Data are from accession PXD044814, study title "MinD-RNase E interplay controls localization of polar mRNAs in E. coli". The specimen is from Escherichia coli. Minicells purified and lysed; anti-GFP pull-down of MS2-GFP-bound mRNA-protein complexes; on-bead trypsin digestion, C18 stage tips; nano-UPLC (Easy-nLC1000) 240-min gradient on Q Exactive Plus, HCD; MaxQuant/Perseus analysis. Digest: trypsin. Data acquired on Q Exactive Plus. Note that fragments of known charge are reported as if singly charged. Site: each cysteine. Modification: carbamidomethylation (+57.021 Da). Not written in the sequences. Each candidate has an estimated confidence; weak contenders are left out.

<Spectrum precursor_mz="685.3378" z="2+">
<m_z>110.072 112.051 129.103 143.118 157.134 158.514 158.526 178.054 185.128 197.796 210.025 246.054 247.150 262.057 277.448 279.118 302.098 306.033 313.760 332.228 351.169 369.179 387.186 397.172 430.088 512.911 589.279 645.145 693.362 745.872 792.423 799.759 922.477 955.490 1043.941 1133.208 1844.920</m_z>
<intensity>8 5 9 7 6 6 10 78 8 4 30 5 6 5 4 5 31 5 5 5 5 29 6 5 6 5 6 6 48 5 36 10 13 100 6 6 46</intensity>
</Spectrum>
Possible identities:
1) EDGIYVTMEGKK - 90%
Molecular formula: C59H96N14O21S
Matched intensity: 40%
Bonds covered: 5 of 11
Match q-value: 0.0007
Protein match: Dihydrolipoyl dehydrogenase (lpdA, P0A9P2)
Organism: Escherichia coli
Measured neutral mass: 1368.661 Da
Peak assignments: {"955.490": "y8", "693.362": "y6", "792.423": "y7", "302.098": "b3", "129.103": "y1-H2O", "332.228": "y3", "397.172": "b4-H2O"}